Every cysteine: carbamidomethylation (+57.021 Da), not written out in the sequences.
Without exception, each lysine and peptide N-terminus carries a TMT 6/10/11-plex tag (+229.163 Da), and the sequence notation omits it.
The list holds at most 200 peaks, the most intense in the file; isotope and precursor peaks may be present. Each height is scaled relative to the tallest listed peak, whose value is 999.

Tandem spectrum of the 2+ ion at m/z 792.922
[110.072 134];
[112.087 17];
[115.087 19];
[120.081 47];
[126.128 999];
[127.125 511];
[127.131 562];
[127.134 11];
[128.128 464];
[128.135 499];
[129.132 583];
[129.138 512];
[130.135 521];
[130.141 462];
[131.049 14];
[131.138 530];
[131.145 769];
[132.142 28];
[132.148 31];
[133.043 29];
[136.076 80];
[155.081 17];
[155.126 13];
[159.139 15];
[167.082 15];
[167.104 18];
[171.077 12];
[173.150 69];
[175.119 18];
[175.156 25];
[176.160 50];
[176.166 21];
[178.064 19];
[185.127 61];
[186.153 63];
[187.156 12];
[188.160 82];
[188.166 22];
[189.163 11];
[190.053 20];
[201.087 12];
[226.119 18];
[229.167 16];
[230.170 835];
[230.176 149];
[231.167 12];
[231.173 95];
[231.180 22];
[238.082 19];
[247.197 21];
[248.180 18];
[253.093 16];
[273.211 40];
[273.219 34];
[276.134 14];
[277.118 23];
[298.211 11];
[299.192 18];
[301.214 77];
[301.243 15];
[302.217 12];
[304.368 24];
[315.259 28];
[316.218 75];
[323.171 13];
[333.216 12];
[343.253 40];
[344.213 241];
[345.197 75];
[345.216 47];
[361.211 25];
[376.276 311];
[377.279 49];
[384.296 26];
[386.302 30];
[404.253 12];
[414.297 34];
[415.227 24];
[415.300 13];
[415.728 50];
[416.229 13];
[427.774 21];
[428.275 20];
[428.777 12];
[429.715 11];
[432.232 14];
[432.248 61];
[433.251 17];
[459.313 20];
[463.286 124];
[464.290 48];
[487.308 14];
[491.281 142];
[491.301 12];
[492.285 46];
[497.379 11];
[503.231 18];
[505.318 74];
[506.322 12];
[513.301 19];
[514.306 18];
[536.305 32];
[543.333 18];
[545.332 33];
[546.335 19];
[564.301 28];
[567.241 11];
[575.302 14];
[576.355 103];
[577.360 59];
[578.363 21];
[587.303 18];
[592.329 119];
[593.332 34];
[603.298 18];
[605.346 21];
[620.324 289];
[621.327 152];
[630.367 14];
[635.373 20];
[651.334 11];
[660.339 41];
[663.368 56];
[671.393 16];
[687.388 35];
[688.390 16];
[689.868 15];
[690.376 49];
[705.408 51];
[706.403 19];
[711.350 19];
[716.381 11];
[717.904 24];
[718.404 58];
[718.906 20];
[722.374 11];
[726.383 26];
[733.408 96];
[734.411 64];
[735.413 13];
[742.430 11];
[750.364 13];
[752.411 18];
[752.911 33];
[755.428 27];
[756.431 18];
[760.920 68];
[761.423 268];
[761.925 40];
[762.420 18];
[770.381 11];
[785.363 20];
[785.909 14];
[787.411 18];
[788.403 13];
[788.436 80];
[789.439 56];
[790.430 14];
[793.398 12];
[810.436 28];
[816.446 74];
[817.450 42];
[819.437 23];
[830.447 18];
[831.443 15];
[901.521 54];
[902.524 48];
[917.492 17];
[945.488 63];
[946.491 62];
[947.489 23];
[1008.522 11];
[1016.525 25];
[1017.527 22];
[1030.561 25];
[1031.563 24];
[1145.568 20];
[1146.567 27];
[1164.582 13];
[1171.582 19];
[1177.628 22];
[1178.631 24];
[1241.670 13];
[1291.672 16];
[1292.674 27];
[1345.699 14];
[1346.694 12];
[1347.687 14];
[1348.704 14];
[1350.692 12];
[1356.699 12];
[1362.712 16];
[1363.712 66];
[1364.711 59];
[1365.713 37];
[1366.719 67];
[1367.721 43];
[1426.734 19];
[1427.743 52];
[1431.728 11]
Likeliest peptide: NFELM[+15.9949]EAEK
Assignment confidence: secure, 99%
Alternative assignments: -
Modifications: oxidation on M5
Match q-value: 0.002
Protein match: Erlin-1 (ERLIN1, O75477)
Protein positions: 184-192
Observed mass: 1583.829 Da
Residues whose order the peaks leave open: M5-E6
Fragment matches: y1 (376.276); y2 (505.318); y3 (576.355); b1 (344.213); b2 (491.281); b3 (620.324); b4 (733.408); y2-H2O (487.308); y4-H2O (687.388); y5-CH4SO (788.436); y6-CH4SO (901.521); y7-CH4SO (1030.561); y8-CH4SO (1177.628); b3-NH3 (603.298); b4-NH3 (716.381); b5-CH4SO (816.446); b6-CH4SO (945.488); b7-CH4SO (1016.525); b8-CH4SO (1145.568); a1 (316.218); a2 (463.286); a3 (592.329); a4 (705.408); parent-CH4SO++ (760.920); immonium F (120.081); tag ion (230.170); reporter (126.128); reporter (127.125); reporter (127.131); reporter (127.134); reporter (128.128); reporter (128.135); reporter (129.132); reporter (129.138); reporter (130.135); reporter (130.141); reporter (131.138); reporter (131.145); reporter M+1 (132.142); reporter M+1 (132.148); tag ion M+1 (231.173); b1 M+1 (345.216); y1 M+1 (377.279); a2 M+1 (464.290); b2 M+1 (492.285); y2 M+1 (506.322); y3 M+1 (577.360); y3 M+2 (578.363); a3 M+1 (593.332); b3 M+1 (621.327); y4-H2O M+1 (688.390); b4 M+1 (734.411); b4 M+2 (735.413); y5-CH4SO M+1 (789.439); b5-CH4SO M+1 (817.450); y6-CH4SO M+1 (902.524); b6-CH4SO M+1 (946.491); b6-CH4SO M+2 (947.489); b7-CH4SO M+1 (1017.527); y7-CH4SO M+1 (1031.563); b8-CH4SO M+1 (1146.567); y8-CH4SO M+1 (1178.631)

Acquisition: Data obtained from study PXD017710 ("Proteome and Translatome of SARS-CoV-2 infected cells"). Sampled organism(s): Homo sapiens. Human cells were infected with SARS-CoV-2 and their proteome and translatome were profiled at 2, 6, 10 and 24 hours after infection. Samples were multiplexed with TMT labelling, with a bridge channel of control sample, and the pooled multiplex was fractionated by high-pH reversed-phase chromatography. Recorded for this sample: run type: fraction series; material: cells; fraction: 3. Cleavage enzyme: trypsin. Spectra were acquired by HCD fragmentation; the instrument was Q Exactive HF.